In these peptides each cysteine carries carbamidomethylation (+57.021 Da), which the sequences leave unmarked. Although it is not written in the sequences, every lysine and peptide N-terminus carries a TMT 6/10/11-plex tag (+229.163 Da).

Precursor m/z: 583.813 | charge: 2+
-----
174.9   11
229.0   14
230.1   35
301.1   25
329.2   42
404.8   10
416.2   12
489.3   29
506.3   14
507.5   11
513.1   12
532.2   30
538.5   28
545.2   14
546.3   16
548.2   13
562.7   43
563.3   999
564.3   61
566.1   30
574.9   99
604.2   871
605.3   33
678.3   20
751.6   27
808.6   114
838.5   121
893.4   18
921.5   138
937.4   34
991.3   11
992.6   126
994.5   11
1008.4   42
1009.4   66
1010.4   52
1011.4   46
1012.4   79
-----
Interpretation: VCDFGLAR - 0.99
Formula: C48[13C]4H84N13[15N]O14S; Intensity explained: 81%; Cleavages seen: 7 of 7; Observed mass: 1165.611 Da; Residues the ladder does not order: none
Assigned peaks: a1 = 301.1, b1 = 329.2, b2 = 489.3, y5 = 563.3, y5 M+1 = 564.3, p-H2O++ = 574.9, b3 = 604.2, b3 M+1 = 605.3, y6 = 678.3, b4 = 751.6, b5 = 808.6, y7 = 838.5, b6 = 921.5, b7 = 992.6

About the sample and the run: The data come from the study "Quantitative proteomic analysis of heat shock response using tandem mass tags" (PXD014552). The sample is from Saccharomyces cerevisiae. Sample details: run type: fraction series; method: TMT 2-plex, multinotch SPS-MS3, Orbitrap Fusion; fraction: fraction 19. Fragment masses are of low resolution, good to about 0.5 m/z.